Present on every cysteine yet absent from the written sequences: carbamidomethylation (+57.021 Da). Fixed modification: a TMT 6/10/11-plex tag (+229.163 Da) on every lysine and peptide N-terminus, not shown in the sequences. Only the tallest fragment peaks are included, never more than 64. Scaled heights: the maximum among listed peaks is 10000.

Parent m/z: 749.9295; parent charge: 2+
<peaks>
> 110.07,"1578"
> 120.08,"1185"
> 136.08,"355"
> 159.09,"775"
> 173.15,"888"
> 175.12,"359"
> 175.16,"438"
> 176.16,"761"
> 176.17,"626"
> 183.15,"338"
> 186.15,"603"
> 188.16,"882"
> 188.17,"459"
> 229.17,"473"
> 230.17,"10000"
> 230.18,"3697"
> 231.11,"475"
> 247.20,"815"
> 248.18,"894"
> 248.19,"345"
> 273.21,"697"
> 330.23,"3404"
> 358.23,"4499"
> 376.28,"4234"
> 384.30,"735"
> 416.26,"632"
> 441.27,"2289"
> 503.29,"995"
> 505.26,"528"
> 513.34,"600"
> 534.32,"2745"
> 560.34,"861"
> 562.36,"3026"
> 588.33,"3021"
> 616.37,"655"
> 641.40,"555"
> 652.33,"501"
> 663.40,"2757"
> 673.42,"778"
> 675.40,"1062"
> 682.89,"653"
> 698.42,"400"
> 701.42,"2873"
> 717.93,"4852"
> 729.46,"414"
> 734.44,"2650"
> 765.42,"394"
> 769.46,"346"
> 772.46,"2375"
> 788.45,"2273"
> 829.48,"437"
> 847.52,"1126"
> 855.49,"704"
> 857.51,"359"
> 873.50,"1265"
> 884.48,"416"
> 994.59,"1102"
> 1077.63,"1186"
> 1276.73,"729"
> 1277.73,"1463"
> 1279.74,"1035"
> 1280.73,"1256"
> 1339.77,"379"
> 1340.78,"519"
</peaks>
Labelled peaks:
y1 376.28
y2 562.36
y3 663.40
y4 734.44
y5 847.52
y6 994.59
b1 358.23
b2 505.26
b3 652.33
b4 765.42
y7-CH4SO 1077.63
b2-CH4SO 441.27
b3-CH4SO 588.33
b4-CH4SO 701.42
b5-CH4SO 772.46
b6-CH4SO 873.50
a1 330.23
precursor-CH4SO++ 717.93
immonium F 120.08
immonium W 159.09
cleaved tag 230.17
Peptide call: QM(ox)FLATWK [0.99]
Modified residues: oxidation on M2 | Mass error: +1.7 ppm | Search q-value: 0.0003 | Source protein: AP-1 complex subunit beta-1 (AP1B1, Q10567) | Protein's organism: Homo sapiens | Order not fixed by the main ion series: none

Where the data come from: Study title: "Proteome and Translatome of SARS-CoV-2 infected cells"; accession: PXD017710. Sample species: Homo sapiens. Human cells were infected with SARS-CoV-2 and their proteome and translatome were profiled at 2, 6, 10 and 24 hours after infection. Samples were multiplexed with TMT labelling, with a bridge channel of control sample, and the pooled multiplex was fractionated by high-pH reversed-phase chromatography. Experimental condition: run type: fraction series; material: cells; fraction: 8. Cleaved with trypsin. Instrument and fragmentation method: Q Exactive HF, HCD.